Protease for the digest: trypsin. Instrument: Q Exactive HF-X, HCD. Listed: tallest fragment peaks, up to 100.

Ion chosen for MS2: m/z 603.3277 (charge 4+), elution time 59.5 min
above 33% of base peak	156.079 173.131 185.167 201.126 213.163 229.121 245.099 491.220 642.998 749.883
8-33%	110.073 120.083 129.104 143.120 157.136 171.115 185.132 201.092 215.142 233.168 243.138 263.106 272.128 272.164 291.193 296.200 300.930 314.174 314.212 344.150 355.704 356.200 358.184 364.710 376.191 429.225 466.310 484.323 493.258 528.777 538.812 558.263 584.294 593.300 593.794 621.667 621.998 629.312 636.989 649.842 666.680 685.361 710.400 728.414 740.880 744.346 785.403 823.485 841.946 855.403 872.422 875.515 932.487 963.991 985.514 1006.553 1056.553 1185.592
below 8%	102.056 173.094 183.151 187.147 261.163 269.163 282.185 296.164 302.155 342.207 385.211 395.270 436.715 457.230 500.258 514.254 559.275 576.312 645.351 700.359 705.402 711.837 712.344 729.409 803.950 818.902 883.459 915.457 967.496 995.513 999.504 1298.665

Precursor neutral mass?
Subtract 1.00728 from the m/z and multiply the result by 4: 2409.282 Da.

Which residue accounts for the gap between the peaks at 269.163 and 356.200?
gap=87.037; residue=serine (S); residue mass=87.032

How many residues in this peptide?
Peptide length = 22 residues.

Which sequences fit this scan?
VLTVAPM[+15.9949]LAEAIEAIQNHHSIH - 99%

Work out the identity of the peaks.
156.079 y1 +H, 269.163 y2 +I, 356.200 y3 +S, 493.258 y4 +H, 872.422 y7 +QNH, 436.715 y7^2, 985.514 y8 +I, 1056.553 y9 +A, 528.777 y9^2, 1185.592 y10 +E, 593.300 y10^2, 1298.665 y11 +I, 649.842 y11^2, 685.361 y12^2 +A, 749.883 y13^2 +E, 500.258 y13^3, 785.403 y14^2 +A, 841.946 y15^2 +L, 915.457 y16^2 +M[+15.9949], 963.991 y17^2 +P, 642.998 y17^3, 999.504 y18^2 +A, 666.680 y18^3, 213.163 b2 +VL, 314.212 b3 +T, 484.323 b5 +VA, 728.414 b7 +PM[+15.9949], 855.403 y7-NH3, 967.496 y8-H2O, 584.294 y10-H2O^2, 740.880 y13-H2O^2, 883.459 y16-CH4SO^2, 296.200 b3-H2O, 395.270 b4-H2O, 466.310 b5-H2O, 710.400 b7-H2O, 823.485 b8-H2O, 185.167 a2, 143.120 int. VA-CO, 157.136 int. LA-CO, 171.115 int. VA, 173.094 int. AE-CO, 173.131 int. TV-CO, 185.132 int. LA, 187.147 int. LT-CO, 201.092 int. AE, 201.126 int. TV, 215.142 int. LT, 243.138 int. IE, 245.099 int. PM[+15.9949], 272.128 int. AEA, 272.164 int. TVA, 296.164 int. LAE-H2O, 314.174 int. LAE, 358.184 int. PM[+15.9949]L, 385.211 int. LAEA, 429.225 int. APM[+15.9949]L, 558.263 int. PM[+15.9949]LAE, 102.056 immonium E, 110.073 immonium H